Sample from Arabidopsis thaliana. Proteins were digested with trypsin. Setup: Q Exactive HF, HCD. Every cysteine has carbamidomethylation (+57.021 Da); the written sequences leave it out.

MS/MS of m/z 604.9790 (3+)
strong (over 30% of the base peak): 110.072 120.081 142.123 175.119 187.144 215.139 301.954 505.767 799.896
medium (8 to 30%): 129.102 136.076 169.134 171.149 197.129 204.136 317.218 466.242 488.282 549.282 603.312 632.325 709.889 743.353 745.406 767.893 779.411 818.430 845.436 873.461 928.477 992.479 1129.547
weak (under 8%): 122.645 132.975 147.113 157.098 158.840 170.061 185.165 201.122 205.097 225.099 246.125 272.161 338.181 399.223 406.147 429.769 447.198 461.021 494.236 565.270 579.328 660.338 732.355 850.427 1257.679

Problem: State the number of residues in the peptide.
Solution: It has 16 residues.

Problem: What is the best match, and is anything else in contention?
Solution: ITIGVEAHM[Oxidation]LEDALER
Confidence in the match: firm, 99%

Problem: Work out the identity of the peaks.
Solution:
| m/z | ion |
|---|---|
| 110.072 | Imm-H |
| 129.102 | internal GV-CO |
| 157.098 | internal GV |
| 175.119 | y1 |
| 187.144 | a2 |
| 197.129 | b2-H2O |
| 215.139 | b2 |
| 272.161 | internal TIG |
| 399.223 | internal IGVE |
| 488.282 | y4 |
| 565.270 | y9++ |
| 603.312 | y5 |
| 732.355 | y6 |
| 743.353 | y13++ |
| 767.893 | y14-CH4SO++ |
| 799.896 | y14++ |
| 845.436 | y7 |
| 850.427 | y15++ |
| 928.477 | y8-CH4SO |
| 992.479 | y8 |
| 1129.547 | y9 |